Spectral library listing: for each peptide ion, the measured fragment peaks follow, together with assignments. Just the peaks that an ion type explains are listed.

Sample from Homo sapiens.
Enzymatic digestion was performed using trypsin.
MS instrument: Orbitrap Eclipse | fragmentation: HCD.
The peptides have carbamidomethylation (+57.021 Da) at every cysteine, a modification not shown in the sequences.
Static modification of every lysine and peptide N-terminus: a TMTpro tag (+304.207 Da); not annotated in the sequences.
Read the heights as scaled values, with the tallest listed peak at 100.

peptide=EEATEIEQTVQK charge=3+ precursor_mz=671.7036
- 212.102 | 11 = int QT-18
- 215.138 | 4 = int EI-28
- 230.112 | 4 = int QT
- 240.097 | 8 = int EQ-18
- 243.133 | 7 = int EI
- 258.107 | 5 = int EQ
- 281.678 | 7 = y2-17^2+
- 290.191 | 4 = y2^2+
- 305.213 | 9 = whole tag
- 434.255 | 8 = b1
- 445.273 | 3 = y5-18^2+
- 451.318 | 51 = y1
- 561.365 | 8 = y2-18
- 562.349 | 26 = y2-17
- 563.297 | 10 = b2
- 579.376 | 65 = y2
- 634.334 | 19 = b3
- 678.444 | 21 = y3
- 717.370 | 13 = b4-18
- 735.381 | 22 = b4
- 779.491 | 14 = y4
- 836.428 | 6 = a5
- 846.412 | 11 = b5-18
- 864.422 | 100 = b5
- 890.522 | 3 = y5-17
- 907.549 | 3 = y5
- 949.512 | 4 = a6
- 977.506 | 37 = b6
- 1106.548 | 31 = b7
- 1234.606 | 5 = b8
- 1317.644 | 5 = b9-18
Match confidence: very strong, 99%